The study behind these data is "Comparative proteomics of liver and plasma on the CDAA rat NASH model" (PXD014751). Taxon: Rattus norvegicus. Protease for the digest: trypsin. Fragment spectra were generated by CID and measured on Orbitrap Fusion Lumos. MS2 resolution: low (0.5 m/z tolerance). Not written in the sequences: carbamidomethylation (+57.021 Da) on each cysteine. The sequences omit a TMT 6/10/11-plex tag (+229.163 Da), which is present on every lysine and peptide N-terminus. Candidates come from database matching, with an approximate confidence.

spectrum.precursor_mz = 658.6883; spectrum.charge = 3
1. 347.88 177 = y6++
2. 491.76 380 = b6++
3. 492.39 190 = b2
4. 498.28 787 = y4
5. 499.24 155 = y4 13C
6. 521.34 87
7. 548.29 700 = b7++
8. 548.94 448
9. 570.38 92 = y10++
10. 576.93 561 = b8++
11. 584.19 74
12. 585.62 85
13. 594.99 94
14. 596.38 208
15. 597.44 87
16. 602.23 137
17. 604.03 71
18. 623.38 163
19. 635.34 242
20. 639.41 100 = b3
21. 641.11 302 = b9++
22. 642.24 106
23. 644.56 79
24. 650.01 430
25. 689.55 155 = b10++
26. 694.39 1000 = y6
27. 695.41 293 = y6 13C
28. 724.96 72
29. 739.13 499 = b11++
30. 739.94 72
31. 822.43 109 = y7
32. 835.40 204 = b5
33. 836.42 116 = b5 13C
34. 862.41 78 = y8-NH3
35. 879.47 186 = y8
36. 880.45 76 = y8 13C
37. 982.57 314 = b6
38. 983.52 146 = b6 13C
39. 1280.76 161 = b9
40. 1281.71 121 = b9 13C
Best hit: MMFPVFLGQPVPPER (very high, 99%)
Modifications: only the fixed ones; Elemental formula: C90[13C]4H145N20[15N]O21S2; Theoretical neutral mass: 1973.0470 Da; Mass error: -2.0 ppm; Matched intensity: 74%; Backbone bonds with an ion: 9 of 14; Protein: glutathione transferase (Gstt3, A0A8I6GKZ0); Location: 175-189; Precursor neutral mass: 1973.043 Da; Order taken from the database: M1-M2, P4-V5, P12-R15